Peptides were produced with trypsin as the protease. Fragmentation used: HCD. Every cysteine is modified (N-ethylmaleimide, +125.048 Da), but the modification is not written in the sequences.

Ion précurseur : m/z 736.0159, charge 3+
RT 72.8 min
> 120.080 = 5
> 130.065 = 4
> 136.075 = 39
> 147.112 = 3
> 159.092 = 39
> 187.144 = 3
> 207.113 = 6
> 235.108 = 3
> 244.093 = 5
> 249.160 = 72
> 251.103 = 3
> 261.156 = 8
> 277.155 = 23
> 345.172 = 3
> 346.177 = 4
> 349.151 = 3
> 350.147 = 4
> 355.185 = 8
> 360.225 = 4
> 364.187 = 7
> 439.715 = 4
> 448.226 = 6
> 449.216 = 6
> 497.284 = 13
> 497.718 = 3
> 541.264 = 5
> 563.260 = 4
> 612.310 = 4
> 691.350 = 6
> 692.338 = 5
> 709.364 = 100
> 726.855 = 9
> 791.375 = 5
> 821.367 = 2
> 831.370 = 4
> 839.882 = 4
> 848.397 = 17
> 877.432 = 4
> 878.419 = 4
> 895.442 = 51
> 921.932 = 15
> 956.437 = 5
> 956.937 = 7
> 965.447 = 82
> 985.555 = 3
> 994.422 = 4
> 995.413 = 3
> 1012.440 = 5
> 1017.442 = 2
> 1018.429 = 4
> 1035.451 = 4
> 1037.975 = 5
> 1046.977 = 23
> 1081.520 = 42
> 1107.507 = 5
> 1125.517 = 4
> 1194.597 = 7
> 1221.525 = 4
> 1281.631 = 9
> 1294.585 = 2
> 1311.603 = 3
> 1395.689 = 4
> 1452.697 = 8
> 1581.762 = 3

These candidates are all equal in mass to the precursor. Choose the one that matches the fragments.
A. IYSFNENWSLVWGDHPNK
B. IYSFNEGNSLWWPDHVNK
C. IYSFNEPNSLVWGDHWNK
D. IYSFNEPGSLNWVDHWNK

Choose B, IYSFNEGNSLWWPDHVNK. Matched fragment ions of the b and y series: 12 for A, 26 for B, 12 for C and 12 for D.

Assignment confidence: 99%
Peak annotations:
709.364  y6
965.447  y16 2+
249.160  a2
895.442  y7
1081.520  y8
159.092  immonium W
136.075  immonium Y
1046.977  y17 2+
277.155  b2
848.397  y14 2+
921.932  y15 2+
497.284  y4
726.855  y12 2+
1281.631  y10
1452.697  y12
261.156  y2
355.185  y6 2+
956.937  y16-NH3 2+
1194.597  y9
364.187  b3
691.350  y6-H2O
448.226  y7 2+
207.113  SF-CO internal
449.216  PDHV internal
1107.507  b10-H2O
1012.440  b9
244.093  NE internal
1037.975  y17-H2O 2+
956.437  y16-H2O 2+
692.338  y6-NH3
541.264  y8 2+
791.375  y13 2+
120.080  immonium F
994.422  b9-H2O
439.715  y7-NH3 2+
360.225  y3
1395.689  y11
612.310  y5
346.177  b3-H2O
563.260  PDHVN internal
839.882  y14-NH3 2+
1125.517  b10
878.419  y7-NH3
877.432  y7-H2O
350.147  PDH internal
1311.603  b11
251.103  YS internal
147.112  y1
995.413  b9-NH3
235.108  SF internal
349.151  SFN internal
1294.585  b11-NH3